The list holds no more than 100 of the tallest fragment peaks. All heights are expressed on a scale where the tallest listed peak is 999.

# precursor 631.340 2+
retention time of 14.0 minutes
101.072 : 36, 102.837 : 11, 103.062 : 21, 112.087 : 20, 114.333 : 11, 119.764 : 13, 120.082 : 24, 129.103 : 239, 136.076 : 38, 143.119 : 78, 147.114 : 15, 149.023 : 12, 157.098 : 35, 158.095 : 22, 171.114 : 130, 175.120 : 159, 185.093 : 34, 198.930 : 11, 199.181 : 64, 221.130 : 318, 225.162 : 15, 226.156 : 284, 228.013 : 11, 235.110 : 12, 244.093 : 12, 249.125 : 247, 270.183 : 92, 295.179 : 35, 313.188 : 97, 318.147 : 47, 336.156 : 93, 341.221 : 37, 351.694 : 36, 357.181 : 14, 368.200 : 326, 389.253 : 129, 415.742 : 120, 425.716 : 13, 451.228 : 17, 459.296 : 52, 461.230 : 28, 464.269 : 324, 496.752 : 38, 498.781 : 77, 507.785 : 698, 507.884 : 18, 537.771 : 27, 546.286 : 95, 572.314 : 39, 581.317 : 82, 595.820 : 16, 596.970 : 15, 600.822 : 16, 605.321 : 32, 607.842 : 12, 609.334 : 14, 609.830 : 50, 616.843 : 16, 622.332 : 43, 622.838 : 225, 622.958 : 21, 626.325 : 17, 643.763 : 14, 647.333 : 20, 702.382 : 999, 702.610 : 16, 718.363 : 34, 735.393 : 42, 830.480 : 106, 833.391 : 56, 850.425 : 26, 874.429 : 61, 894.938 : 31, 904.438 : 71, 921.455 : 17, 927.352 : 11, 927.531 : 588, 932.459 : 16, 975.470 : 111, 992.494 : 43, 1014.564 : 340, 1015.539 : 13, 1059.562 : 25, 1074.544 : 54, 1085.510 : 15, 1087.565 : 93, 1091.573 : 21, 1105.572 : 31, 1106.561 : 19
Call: AVVAADAGRFER
Confidence in the match: 99%
Formula: C54H88N18O17; Explained intensity: 23%; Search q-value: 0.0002; Source protein: Adenosylhomocysteinase (ahcY, A0A4P6HHK5); Measured neutral mass: 1260.665 Da
Fragment annotation:
* 112.09 = immonium R-NH3
* 120.08 = immonium F
* 143.12 = a2
* 158.10 = y1-NH3
* 171.11 = b2
* 175.12 = y1
* 244.09 = int DAG
* 270.18 = b3
* 341.22 = b4
* 357.18 = int VAAD
* 368.20 = y6²⁺
* 425.72 = y7²⁺
* 451.23 = y3
* 461.23 = y8²⁺
* 496.75 = y9²⁺
* 537.77 = y10-NH3²⁺
* 546.29 = y10²⁺
* 595.82 = y11²⁺
* 622.33 = p-H2O²⁺
* 647.33 = y5-NH3
* 718.36 = y6-NH3
* 735.39 = y6
* 833.39 = y7-NH3
* 850.43 = y7
* 904.44 = y8-NH3
* 921.46 = y8
* 975.47 = y9-NH3
* 992.49 = y9
* 1059.56 = a11
* 1074.54 = y10-NH3
* 1087.57 = b11
* 1091.57 = y10
Looks chimeric with: TFSPKPTDITR, 2+, precursor 631.84. Ions: b2 249.13, b3 336.16, y3 389.25, y6 702.38, y7 830.48, y8 927.53, y9 1014.56

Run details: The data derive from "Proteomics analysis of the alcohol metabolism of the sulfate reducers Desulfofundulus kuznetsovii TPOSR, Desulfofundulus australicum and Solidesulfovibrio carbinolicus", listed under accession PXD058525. The sample: material: cells; genotype: wild type; treatment: electron donor: ethanol; dose: 20 mM; medium: sulfate basal medium with cobalt and vitamin B12; time: mid-exponential phase. Protein digestion was performed with trypsin. How were the spectra acquired? On Orbitrap Exploris 480, using HCD.